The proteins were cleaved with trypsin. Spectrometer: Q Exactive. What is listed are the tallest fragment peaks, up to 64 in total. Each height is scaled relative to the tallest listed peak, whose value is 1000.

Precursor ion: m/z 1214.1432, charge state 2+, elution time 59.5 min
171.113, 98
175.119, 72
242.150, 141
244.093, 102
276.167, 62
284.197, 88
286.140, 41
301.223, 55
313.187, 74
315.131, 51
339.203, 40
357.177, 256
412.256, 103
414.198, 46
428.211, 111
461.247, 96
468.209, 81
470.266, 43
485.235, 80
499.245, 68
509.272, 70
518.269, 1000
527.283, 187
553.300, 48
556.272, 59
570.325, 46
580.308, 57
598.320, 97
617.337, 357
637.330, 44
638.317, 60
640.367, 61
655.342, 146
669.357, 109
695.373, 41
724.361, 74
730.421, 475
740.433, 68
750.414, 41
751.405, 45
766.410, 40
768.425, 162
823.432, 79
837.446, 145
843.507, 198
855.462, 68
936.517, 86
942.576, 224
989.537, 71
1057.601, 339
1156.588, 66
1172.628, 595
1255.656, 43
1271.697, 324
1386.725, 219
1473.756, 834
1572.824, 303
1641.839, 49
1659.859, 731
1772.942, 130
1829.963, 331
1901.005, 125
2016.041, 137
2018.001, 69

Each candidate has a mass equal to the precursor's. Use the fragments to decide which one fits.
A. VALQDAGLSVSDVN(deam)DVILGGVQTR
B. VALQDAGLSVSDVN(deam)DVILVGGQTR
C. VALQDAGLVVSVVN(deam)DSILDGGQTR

B - VALQDAGLSVSDVN(deam)DVILVGGQTR. Series b and y, matched ions: 27 for A, 29 for B and 17 for C.

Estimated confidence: 99%
Assignments:
518.269,y5+
1473.756,y14+
1659.859,y16+
1172.628,y11+
730.421,y7+
617.337,y6+
1057.601,y10+
1829.963,y18+
1271.697,y12+
1572.824,y15+
357.177,int. LQD
942.576,y9+
1386.725,y13+
843.507,y8+
527.283,b5+
768.425,b8+
655.342,b7+
837.446,b9-H2O+
242.150,int. LQ
2016.041,y20+
1772.942,y17+
1901.005,y19+
428.211,int. ALQD
412.256,b4+
244.093,int. QD
171.113,b2+
598.320,b6+
461.247,y4+
284.197,b3+
936.517,b10-H2O+
313.187,int. ALQ
175.119,y1+
509.272,b5-H2O+
855.462,b9+
740.433,a8+
1156.588,b12+
276.167,y2+
638.317,b7-NH3+
580.308,b6-H2O+
315.131,int. QDA
1641.839,y16-H2O+
570.325,a6+
751.405,b8-NH3+
637.330,b7-H2O+
1255.656,b13+
750.414,b8-H2O+